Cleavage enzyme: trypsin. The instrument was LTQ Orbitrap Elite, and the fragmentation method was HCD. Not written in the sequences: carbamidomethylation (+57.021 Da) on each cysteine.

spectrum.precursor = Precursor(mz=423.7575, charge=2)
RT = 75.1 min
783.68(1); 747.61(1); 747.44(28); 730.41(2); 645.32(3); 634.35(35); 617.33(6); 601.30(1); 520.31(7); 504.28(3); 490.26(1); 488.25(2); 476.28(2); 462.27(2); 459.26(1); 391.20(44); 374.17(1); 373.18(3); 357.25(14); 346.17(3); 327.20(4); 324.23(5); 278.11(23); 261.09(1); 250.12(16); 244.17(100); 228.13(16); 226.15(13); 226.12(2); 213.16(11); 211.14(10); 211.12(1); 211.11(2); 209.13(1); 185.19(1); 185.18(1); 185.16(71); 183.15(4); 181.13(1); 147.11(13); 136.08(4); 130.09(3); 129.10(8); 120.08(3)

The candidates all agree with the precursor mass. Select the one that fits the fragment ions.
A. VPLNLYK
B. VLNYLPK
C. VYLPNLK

Choice B, VLNYLPK. Count of matched b and y ions: 2 for A, 9 for B and 2 for C.

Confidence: firm, 99%
Ions assigned: {"147.11": "y1", "244.17": "y2", "357.25": "y3", "520.31": "y4", "634.35": "y5", "747.44": "y6", "213.16": "b2", "327.20": "b3", "490.26": "b4", "129.10": "y1-H2O", "130.09": "y1-NH3", "226.15": "y2-H2O", "617.33": "y5-NH3", "730.41": "y6-NH3", "185.16": "a2", "462.27": "a4", "183.15": "int(LP-CO)", "211.14": "int(LP)", "228.13": "int(LN)", "250.12": "int(NY-CO)", "278.11": "int(NY)", "391.20": "int(LNY)", "488.25": "int(NYLP)", "504.28": "int(LNYL)", "136.08": "imm Y"}